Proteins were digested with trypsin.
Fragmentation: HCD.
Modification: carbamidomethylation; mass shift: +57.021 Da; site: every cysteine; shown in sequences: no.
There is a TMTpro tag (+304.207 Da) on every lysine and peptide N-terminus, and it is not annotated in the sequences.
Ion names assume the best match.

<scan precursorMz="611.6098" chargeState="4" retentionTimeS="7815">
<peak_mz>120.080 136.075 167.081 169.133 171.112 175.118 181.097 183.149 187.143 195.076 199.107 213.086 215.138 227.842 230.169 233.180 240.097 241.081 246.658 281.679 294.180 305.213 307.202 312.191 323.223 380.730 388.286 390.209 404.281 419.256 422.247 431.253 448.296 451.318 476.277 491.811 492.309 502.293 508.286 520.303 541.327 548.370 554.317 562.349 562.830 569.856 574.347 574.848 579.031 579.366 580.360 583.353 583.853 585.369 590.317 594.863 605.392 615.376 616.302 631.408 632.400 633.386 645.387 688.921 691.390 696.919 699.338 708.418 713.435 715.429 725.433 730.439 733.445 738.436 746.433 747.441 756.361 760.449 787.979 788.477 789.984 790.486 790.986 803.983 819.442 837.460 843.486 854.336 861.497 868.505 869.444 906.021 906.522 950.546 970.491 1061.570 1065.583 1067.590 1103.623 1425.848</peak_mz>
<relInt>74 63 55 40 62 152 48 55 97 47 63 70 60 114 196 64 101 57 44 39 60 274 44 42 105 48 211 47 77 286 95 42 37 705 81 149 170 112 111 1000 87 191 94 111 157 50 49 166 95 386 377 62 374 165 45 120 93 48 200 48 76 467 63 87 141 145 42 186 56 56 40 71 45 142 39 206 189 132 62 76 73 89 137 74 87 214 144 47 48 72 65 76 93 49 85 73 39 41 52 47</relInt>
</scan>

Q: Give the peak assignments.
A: 171.112 is internal-PT-CO | 181.097 is internal-PT-H2O | 187.143 is internal-TL-CO | 199.107 is internal-PT | 215.138 is internal-TL | 281.679 is y2-H2O²⁺ | 294.180 is internal-TLP-H2O | 305.213 is intact tag | 312.191 is internal-TLP | 419.256 is b1 | 451.318 is y1 | 492.309 is a2 | 502.293 is b2-H2O | 520.303 is b2 | 562.349 is y2-H2O | 580.360 is y2 | 605.392 is a3 | 615.376 is b3-H2O | 631.408 is internal-PTK | 632.400 is b6²⁺ | 633.386 is b3 | 691.390 is y3-NH3 | 696.919 is b7²⁺ | 708.418 is y3 | 730.439 is b4 | 738.436 is b8-H2O²⁺ | 747.441 is b8²⁺ | 760.449 is internal-PTKE | 803.983 is b9²⁺ | 837.460 is y4 | 861.497 is internal-PTKET | 868.505 is b10²⁺ | 906.021 is y10²⁺ | 906.522 is y10²⁺ 13C | 950.546 is y5

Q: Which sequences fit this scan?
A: NTLPTKETIEQEK [secure, 99%]

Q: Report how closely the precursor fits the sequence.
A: The theoretical m/z is 611.6111, which gives an error of -2.1 ppm.

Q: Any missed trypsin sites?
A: 1 (after K6).

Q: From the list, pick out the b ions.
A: b1, b2, b3, b4, b6, b7, b8, b9 and b10.

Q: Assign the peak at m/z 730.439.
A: The signal at m/z 730.439 is annotated b4: the first 4 residues (NTLP), charge 1+.